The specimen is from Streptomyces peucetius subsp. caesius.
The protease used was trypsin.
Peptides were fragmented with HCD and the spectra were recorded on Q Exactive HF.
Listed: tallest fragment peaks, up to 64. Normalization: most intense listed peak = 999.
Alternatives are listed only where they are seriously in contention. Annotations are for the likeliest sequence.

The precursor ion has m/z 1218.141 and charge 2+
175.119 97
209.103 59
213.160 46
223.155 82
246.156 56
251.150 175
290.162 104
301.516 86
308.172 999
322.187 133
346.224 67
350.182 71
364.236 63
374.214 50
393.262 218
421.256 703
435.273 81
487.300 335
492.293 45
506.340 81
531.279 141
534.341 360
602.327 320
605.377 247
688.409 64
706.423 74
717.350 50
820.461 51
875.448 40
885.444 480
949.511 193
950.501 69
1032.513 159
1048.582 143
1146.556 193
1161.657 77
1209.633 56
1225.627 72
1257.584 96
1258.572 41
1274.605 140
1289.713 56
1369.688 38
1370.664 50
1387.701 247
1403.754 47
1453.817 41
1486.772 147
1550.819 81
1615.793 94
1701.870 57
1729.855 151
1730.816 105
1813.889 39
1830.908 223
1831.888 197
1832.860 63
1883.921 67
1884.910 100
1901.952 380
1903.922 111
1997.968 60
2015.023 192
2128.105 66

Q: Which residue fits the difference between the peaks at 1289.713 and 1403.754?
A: The separation is 114.041, consistent with asparagine (N) at residue mass 114.043.

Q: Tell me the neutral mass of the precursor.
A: Mass (neutral) 2434.267 Da, computed as (m/z − 1.00728) × 2.

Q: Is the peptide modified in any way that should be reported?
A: No, none to report.

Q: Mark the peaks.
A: y1 175.119; y2 246.156; y3 374.214; y4 487.300; y5 602.327; y6 717.350; y8 885.444; y9 1032.513; y10 1146.556; y11 1274.605; y12 1387.701; y13 1486.772; y14 1615.793; y15 1729.855; y16 1830.908; y17 1901.952; y18 2015.023; y19 2128.105; b3 308.172; b4 421.256; b5 534.341; b6 605.377; b7 706.423; b8 820.461; b9 949.511; b10 1048.582; b11 1161.657; b12 1289.713; b13 1403.754; b14 1550.819; y11-NH3 1257.584; y12-H2O 1369.688; y12-NH3 1370.664; y16-NH3 1813.889; y17-H2O 1883.921; y17-NH3 1884.910; b3-H2O 290.162; b7-H2O 688.409; a4 393.262; parent-NH3(2+) 1209.633; internal-AH 209.103; internal-VL 213.160; internal-HL-CO 223.155; internal-HL 251.150; internal-AHL 322.187; internal-HLI 364.236; internal-AHLI 435.273

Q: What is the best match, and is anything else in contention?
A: VAHLIATNEVLQNFPADDLQAR - 0.99

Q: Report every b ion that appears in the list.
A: b3, b4, b5, b6, b7, b8, b9, b10, b11, b12, b13 and b14.

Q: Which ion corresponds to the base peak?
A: Ion b3 is the peak at m/z 308.172: the first 3 residues (VAH), charge 1+.

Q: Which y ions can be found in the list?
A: y1, y2, y3, y4, y5, y6, y8, y9, y10, y11, y12, y13, y14, y15, y16, y17, y18 and y19.

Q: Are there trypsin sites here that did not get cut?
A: It has none.